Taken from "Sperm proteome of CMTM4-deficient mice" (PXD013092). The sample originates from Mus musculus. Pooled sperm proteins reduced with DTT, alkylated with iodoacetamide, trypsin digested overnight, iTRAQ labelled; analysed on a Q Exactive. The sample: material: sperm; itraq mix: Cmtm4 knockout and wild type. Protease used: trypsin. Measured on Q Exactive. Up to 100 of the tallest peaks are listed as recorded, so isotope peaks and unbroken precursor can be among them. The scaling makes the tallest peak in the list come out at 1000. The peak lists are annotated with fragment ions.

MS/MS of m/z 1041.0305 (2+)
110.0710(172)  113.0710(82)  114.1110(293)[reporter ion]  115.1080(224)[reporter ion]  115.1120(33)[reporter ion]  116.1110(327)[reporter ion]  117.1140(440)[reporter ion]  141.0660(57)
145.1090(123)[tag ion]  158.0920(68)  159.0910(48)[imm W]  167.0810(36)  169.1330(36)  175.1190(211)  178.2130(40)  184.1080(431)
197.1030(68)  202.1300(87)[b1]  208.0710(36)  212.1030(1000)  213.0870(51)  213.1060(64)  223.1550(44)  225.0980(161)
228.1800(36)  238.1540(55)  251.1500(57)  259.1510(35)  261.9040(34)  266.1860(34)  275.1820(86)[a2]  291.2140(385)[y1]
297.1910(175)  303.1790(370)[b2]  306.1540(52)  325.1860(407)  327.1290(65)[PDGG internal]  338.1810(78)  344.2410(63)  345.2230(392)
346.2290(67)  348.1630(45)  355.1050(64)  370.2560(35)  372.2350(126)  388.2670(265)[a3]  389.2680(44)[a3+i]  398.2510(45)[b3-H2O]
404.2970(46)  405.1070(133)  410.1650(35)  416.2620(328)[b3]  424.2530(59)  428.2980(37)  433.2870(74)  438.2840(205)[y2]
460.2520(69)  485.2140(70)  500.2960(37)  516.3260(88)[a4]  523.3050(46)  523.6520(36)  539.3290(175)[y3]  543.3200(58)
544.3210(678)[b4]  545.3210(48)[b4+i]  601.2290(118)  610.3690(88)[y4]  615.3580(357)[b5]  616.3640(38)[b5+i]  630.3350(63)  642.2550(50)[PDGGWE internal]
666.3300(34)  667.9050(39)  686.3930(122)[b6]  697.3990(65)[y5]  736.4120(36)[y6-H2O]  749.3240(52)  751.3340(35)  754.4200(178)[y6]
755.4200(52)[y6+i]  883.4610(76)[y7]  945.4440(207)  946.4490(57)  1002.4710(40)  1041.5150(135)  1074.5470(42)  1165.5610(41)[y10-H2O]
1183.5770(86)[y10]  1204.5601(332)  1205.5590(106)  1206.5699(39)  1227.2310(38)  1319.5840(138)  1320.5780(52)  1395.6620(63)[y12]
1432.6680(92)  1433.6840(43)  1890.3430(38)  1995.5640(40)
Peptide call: [iTRAQ4plex]-GTIQAAPDGGWEGSATFK[iTRAQ4plex]
Confidence: 99%
Mods: an iTRAQ 4-plex tag on the N-terminus and an iTRAQ 4-plex tag on K18
Error: -0.2 ppm
Taxon: Mus musculus
Precursor neutral mass: 2080.046 Da
Order taken from the database: P7-D8, G9-W11